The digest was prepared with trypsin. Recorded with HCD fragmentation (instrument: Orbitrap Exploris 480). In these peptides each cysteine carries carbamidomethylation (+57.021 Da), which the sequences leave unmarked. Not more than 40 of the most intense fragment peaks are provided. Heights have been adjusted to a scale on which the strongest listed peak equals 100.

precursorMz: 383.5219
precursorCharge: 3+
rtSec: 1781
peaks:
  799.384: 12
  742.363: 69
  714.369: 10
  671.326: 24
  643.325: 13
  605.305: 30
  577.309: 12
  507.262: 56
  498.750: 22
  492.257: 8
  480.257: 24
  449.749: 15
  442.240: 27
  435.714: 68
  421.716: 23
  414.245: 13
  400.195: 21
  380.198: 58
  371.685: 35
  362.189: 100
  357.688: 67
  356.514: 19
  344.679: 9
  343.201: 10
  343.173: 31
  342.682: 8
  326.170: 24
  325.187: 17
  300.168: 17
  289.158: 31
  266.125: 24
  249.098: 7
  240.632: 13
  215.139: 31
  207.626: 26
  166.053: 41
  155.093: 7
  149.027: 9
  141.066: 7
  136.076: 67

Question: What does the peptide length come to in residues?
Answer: Residue count: 9.

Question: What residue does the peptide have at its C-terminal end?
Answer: Methionine, M.

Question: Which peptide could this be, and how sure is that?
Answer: {"ADRVYHQLM(+15.99)": "99%"}

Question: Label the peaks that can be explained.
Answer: 136.08 Imm-Y, 166.05 y1, 215.14 y2-CH4SO, 343.17 b3, 362.19 p-CH4SO³⁺, 371.69 b6²⁺, 400.20 int VYH, 414.25 a4, 435.71 b7²⁺, 442.24 b4, 480.26 y4-CH4SO, 492.26 b8²⁺, 577.31 a5, 605.31 b5, 714.37 a6, 742.36 b6

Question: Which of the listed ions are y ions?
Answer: y1.

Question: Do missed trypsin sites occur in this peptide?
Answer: 1, located after R3.